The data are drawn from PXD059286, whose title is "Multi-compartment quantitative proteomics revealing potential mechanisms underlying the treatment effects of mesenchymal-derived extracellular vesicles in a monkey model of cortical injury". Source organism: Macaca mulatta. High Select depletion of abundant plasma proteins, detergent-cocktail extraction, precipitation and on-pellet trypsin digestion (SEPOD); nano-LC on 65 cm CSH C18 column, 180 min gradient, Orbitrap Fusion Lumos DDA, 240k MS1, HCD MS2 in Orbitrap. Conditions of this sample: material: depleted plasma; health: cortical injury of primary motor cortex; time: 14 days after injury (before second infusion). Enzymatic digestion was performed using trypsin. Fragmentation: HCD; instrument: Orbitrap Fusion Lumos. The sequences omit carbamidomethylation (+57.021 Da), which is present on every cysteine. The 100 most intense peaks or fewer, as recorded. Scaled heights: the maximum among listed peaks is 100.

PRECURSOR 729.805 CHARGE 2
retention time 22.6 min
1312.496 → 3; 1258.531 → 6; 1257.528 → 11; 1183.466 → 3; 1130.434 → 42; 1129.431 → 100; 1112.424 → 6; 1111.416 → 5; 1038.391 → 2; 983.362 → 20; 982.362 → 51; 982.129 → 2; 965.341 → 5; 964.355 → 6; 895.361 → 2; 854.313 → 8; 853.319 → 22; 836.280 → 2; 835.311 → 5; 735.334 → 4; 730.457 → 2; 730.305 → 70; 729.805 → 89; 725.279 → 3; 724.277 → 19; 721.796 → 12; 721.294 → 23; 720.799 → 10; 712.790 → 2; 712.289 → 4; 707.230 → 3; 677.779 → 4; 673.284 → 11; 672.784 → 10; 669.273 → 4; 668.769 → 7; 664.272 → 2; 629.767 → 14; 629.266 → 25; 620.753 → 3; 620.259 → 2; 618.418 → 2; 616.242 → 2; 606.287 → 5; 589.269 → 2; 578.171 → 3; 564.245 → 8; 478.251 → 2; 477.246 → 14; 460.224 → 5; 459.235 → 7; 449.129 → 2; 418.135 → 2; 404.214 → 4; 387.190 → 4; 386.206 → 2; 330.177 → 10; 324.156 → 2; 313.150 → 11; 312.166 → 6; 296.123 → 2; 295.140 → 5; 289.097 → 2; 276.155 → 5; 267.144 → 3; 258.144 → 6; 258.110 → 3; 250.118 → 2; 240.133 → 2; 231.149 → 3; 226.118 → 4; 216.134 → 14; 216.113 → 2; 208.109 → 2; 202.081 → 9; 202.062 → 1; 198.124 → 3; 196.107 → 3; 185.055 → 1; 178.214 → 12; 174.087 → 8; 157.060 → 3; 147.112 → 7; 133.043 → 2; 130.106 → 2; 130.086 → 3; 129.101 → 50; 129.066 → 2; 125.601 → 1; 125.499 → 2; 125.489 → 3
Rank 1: NSKFEECCQEK
Posterior probability: 99%
Share of listed intensity explained: 88%; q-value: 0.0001; Source protein: Vitamin D-binding protein (GC, F6WR51); Order not shown by the fragments: none
Identified fragments:
| m/z | ion |
|---|---|
| 147.112 | y1 |
| 276.155 | y2 |
| 404.214 | y3 |
| 564.245 | y4 |
| 724.277 | y5 |
| 853.319 | y6 |
| 982.362 | y7 |
| 1129.431 | y8 |
| 1257.528 | y9 |
| 629.266 | y9²⁺ |
| 672.784 | y10²⁺ |
| 202.081 | b2 |
| 330.177 | b3 |
| 477.246 | b4 |
| 606.287 | b5 |
| 735.334 | b6 |
| 895.361 | b7 |
| 1312.496 | b10 |
| 129.101 | y1-H2O |
| 130.086 | y1-NH3 |
| 258.144 | y2-H2O |
| 386.206 | y3-H2O |
| 387.190 | y3-NH3 |
| 835.311 | y6-H2O |
| 964.355 | y7-H2O |
| 965.341 | y7-NH3 |
| 1111.416 | y8-H2O |
| 620.259 | y9-H2O²⁺ |
| 620.753 | y9-NH3²⁺ |
| 664.272 | y10-NH3²⁺ |
| 185.055 | b2-NH3 |
| 312.166 | b3-H2O |
| 313.150 | b3-NH3 |
| 459.235 | b4-H2O |
| 460.224 | b4-NH3 |
| 174.087 | a2 |
| 720.799 | p-H2O²⁺ |
| 721.294 | p-NH3²⁺ |
| 729.805 | p²⁺ |
| 198.124 | int SK-H2O |
| 216.134 | int SK |
| 258.110 | int QE |
| 289.097 | int CQ |
| 449.129 | int CCQ |
| 578.171 | int ECCQ |
| 133.043 | Imm-C(cam) |
| 130.106 | y1-H2O+i |
| 478.251 | b4+i |
| 629.767 | y9²⁺+i |
| 673.284 | y10²⁺+i |
| 721.796 | p-NH3²⁺+i |
| 725.279 | y5+i |
| 730.305 | p²⁺+i |
| 983.362 | y7+i |
| 1112.424 | y8-H2O+i |
| 1130.434 | y8+i |
| 1258.531 | y9+i |